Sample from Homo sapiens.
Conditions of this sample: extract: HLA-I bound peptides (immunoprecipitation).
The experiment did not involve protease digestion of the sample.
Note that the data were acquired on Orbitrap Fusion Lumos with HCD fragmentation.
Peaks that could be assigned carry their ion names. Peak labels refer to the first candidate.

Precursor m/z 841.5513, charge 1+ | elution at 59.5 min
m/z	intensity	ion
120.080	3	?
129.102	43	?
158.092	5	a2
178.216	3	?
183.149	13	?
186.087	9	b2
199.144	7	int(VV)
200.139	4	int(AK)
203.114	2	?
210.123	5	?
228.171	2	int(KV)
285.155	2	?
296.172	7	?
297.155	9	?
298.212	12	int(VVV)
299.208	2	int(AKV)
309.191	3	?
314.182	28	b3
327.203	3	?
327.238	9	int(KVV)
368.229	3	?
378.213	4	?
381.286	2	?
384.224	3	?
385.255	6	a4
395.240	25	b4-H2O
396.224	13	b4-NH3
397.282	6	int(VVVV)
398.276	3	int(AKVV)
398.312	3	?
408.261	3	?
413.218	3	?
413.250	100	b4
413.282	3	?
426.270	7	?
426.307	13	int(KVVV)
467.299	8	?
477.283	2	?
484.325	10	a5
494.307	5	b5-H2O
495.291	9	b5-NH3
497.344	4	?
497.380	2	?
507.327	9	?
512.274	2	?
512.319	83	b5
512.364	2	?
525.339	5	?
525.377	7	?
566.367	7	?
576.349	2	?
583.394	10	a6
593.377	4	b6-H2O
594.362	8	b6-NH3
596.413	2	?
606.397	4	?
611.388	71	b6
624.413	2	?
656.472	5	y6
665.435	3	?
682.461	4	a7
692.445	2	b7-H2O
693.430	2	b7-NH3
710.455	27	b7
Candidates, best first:
#1 NAKVVVVL 99%
PTMs: none
Formula: C39H72N10O10
Mass error: +0.9 ppm
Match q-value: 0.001
Species: Homo sapiens
Precursor neutral mass: 840.544 Da
Residues whose order the peaks leave open: N1-A2